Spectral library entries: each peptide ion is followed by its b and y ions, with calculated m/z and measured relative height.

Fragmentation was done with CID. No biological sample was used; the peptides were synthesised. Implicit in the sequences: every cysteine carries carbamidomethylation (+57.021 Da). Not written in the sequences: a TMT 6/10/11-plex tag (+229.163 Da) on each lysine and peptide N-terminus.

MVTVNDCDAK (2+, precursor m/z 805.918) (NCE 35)
(361.2107,0.27) "b1"; (376.2757,0.14) "y1";
(447.3128,1.00) "y2"; (460.2791,0.29) "b2";
(561.3268,0.25) "b3"; (562.3398,0.09) "y3";
(576.2819,0.01) "y8++"; (660.3952,0.23) "b4";
(722.3704,0.55) "y4"; (774.4381,0.22) "b5";
(837.3974,0.11) "y5"; (889.4651,0.59) "b6";
(951.4403,0.36) "y6"; (1049.4957,0.05) "b7";
(1050.5087,0.19) "y7"; (1151.5564,0.42) "y8";
(1164.5227,0.81) "b8"; (1235.5598,0.08) "b9";
(1250.6249,0.23) "y9"

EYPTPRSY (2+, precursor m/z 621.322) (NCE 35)
(182.0812,0.02) "y1"; (269.1132,0.04) "y2";
(359.2128,0.42) "b1"; (425.2143,0.01) "y3";
(487.2689,0.69) "b6++"; (522.2761,0.58) "b2";
(530.7849,0.21) "b7++"; (720.3766,1.00) "b4";
(817.4293,0.02) "b5"; (883.4308,0.41) "y7"

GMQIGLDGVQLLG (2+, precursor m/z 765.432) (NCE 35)
(430.2660,0.29) "y4"; (546.2907,0.14) "b3";
(659.3748,0.43) "b4"; (701.3828,0.29) "y7";
(716.3962,0.29) "b5"; (829.4803,0.43) "b6";
(871.4883,0.29) "y9"; (944.5073,0.29) "b7";
(1001.5287,0.14) "b8"; (1100.5972,1.00) "b9";
(1228.6558,0.43) "b10"; (1341.7397,0.14) "b11"

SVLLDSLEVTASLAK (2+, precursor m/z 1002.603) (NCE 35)
(376.2757,0.20) "y1"; (416.2707,0.20) "b2";
(447.3128,0.20) "y2"; (529.3547,0.30) "b3";
(642.4388,0.20) "b4"; (647.4290,0.30) "y4";
(718.4661,0.20) "y5"; (757.4657,1.00) "b5";
(819.5137,0.60) "y6"; (844.4977,0.20) "b6";
(918.5822,0.30) "y7"; (957.5818,0.30) "b7";
(1047.6248,0.30) "y8"; (1086.6244,0.50) "b8";
(1160.7089,0.20) "y9"; (1185.6929,0.40) "b9";
(1247.7408,0.80) "y10"; (1286.7405,0.10) "b10";
(1362.7678,0.30) "y11"; (1475.8518,0.20) "y12";
(1588.9359,0.10) "y13"

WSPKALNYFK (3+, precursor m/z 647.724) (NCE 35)
(376.2757,0.17) "y1"; (416.2495,0.25) "b1";
(457.2709,0.01) "y5++"; (479.2997,0.21) "b4++";
(503.2816,0.20) "b2"; (514.8183,0.40) "b5++";
(523.3442,0.29) "y2"; (571.3604,0.35) "b6++";
(628.3818,0.62) "b7++"; (671.4184,0.03) "y7++";
(686.4075,0.25) "y3"; (709.9135,0.20) "b8++";
(719.9448,0.45) "y8++"; (763.4608,1.00) "y9++";
(783.4477,0.28) "b9++"; (800.4504,0.35) "y4";
(913.5345,0.13) "y5"; (957.5922,0.01) "b4";
(984.5716,0.08) "y6"; (1028.6293,0.02) "b5";
(1141.7134,0.01) "b6"; (1255.7563,0.01) "b7"